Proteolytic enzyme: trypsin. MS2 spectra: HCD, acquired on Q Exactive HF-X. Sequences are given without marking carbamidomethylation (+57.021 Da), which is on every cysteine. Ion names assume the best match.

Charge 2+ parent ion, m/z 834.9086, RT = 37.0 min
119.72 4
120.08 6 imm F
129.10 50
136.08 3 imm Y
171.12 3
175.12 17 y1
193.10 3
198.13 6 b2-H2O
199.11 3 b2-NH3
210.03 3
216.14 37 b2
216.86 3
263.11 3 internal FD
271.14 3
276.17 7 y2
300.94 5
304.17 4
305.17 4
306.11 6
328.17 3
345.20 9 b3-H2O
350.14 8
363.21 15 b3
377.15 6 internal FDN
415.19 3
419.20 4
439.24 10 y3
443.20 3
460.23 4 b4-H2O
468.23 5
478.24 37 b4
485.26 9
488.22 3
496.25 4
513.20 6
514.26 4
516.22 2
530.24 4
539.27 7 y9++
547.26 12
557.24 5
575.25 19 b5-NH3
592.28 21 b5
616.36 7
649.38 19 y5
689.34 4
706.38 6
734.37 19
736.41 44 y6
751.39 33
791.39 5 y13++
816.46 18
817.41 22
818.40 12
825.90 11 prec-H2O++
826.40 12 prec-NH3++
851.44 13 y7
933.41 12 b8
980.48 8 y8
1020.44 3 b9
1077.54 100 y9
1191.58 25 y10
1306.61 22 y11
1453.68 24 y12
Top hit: SKFDNPEDSPIYTR (very high, 99%)
Monoisotopic mass: 1667.7791 Da; Bonds covered: 12 of 13; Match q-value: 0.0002; Residues whose order the peaks leave open: P10-I11